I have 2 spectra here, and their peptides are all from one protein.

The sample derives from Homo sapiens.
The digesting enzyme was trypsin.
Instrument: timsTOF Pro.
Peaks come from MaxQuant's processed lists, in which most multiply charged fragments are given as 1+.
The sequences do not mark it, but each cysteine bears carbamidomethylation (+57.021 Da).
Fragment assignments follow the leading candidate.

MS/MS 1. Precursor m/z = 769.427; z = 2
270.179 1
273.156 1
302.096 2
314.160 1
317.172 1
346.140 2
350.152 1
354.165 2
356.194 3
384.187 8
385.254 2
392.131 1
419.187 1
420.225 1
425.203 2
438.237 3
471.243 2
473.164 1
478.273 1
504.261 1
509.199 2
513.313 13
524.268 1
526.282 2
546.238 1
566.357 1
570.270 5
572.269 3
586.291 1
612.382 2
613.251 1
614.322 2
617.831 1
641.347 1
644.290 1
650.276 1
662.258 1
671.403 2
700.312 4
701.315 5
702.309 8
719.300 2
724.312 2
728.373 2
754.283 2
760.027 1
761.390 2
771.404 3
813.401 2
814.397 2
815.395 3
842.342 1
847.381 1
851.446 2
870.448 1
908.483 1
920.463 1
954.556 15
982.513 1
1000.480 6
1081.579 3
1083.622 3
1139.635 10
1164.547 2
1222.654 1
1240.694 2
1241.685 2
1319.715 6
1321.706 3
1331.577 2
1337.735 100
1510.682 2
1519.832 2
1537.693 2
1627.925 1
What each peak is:
- y12, 1337.735
- y8, 954.556
- y4, 513.313
- y10, 1139.635
- internal PTGQ, 384.187
- y12-H2O, 1319.715
- internal PTGQW, 570.270
- b5-H2O, 438.237
- y5, 612.382
- y3, 385.254
- b8-H2O, 851.446
- y11, 1240.694
- y11-H2O, 1222.654
- a3, 270.179
Sequence: SLPTGQWVGVQLPR, almost certain

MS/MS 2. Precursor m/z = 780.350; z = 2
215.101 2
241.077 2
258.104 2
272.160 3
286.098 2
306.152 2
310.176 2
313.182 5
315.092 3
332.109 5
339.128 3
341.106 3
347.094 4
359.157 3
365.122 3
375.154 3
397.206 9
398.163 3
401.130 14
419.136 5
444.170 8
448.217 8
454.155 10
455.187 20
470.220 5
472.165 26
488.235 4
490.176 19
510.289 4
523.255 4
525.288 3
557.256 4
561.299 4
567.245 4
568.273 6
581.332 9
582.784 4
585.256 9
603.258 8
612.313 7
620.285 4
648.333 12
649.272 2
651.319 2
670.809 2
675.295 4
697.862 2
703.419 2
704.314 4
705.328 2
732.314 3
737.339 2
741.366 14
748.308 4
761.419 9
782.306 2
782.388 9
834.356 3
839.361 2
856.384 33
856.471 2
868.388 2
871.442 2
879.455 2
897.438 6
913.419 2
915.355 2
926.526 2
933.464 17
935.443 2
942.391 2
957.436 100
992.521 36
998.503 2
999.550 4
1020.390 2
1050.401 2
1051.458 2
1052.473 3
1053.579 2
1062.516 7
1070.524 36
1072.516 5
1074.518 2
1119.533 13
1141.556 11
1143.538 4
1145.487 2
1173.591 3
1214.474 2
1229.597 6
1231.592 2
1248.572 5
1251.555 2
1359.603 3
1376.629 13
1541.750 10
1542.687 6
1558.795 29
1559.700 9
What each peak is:
- y8, 957.436
- y9, 1070.524
- y7, 856.384
- b5-H2O, 472.165
- b5, 490.176
- b4-H2O, 401.130
- y6, 741.366
- y10, 1141.556
- b6-H2O, 585.256
- y3, 397.206
- y5, 581.332
- b6, 603.258
- b3, 332.109
- y8-H2O++, 470.220
- b4, 419.136
- y4, 510.289
- b7, 704.314
- internal SAI, 272.160
- b10, 1050.401
- y2, 310.176
- b11-H2O, 1145.487
- y7-NH3, 839.361
Sequence: DTDSAITN[Deamidated]CALSYK, almost certain

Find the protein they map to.
Tenascin (TNC, P24821).